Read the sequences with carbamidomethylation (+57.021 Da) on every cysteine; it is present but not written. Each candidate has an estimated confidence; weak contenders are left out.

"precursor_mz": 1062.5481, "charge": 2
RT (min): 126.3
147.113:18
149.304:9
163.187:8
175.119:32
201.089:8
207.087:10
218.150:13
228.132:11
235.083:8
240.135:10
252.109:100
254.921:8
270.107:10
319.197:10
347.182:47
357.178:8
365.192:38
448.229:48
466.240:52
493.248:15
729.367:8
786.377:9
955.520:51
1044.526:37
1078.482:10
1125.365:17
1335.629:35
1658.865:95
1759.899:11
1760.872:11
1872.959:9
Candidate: HNITPLLSAVYEGHVSCVK (0.99)
Modifications: only the fixed ones; Formula: C94H150N26O28S; Monoisotopic mass: 2123.0834 Da; Mass error: -0.8 ppm; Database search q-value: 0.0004; Protein match: Myotrophin (MTPN, A0A674GC83); Residues: 235-253; Precursor neutral mass: 2123.082 Da
Explained peaks:
147.113:18 y1
149.304:9 unassigned
163.187:8 unassigned
175.119:32 unassigned
201.089:8 unassigned
207.087:10 unassigned
218.150:13 unassigned
228.132:11 NI internal
235.083:8 b2-17
240.135:10 unassigned
252.109:100 b2
254.921:8 unassigned
270.107:10 unassigned
319.197:10 unassigned
347.182:47 b3-18
357.178:8 unassigned
365.192:38 b3
448.229:48 b4-18
466.240:52 b4
493.248:15 y4
729.367:8 y6
786.377:9 y7
955.520:51 unassigned
1044.526:37 unassigned
1078.482:10 y9
1125.365:17 unassigned
1335.629:35 y12
1658.865:95 y15
1759.899:11 y16
1760.872:11 unassigned
1872.959:9 y17

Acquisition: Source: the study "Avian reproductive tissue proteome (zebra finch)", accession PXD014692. The origin of the sample is Taeniopygia guttata. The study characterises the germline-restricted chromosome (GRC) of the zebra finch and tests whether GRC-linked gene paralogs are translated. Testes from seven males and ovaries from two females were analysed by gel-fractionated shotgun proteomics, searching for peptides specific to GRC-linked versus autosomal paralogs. Sample conditions: run type: fraction series; extract: RIPA buffer protein extract, SDS-PAGE in-gel tryptic digest. Proteolytic enzyme: trypsin. MS/MS on Q Exactive, fragmentation by HCD.